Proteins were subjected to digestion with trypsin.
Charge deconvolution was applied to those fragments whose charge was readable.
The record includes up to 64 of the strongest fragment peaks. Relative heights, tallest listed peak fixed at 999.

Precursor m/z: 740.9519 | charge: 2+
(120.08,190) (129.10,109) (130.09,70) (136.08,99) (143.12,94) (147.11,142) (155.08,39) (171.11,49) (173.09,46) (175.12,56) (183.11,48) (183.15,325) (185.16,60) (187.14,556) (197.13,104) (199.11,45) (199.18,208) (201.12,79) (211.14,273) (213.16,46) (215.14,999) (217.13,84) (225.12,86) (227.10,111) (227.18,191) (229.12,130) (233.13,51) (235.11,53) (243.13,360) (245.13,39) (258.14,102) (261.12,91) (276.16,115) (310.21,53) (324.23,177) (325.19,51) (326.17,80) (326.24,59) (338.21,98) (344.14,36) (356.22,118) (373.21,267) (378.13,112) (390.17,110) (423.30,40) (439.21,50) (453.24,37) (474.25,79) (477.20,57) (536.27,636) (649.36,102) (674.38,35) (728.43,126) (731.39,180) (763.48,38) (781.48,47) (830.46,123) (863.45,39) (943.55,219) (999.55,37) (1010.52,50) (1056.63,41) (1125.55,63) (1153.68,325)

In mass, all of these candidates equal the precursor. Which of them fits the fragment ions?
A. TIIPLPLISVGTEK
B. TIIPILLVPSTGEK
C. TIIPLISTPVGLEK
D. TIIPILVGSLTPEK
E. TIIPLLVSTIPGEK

Answer: D (TIIPILVGSLTPEK). The b and y ions that match come to 6 for A, 7 for B, 7 for C, 10 for D and 8 for E.

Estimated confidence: very strong, 99%
Fragment annotation:
147.11  y1
276.16  y2
373.21  y3
474.25  y4
731.39  y7
830.46  y8
943.55  y9
1056.63  y10
1153.68  y11
215.14  b2
129.10  y1-H2O
130.09  y1-NH3
258.14  y2-H2O
197.13  b2-H2O
310.21  b3-H2O
187.14  a2
324.23  IIP internal
326.24  ILV internal
423.30  PILV internal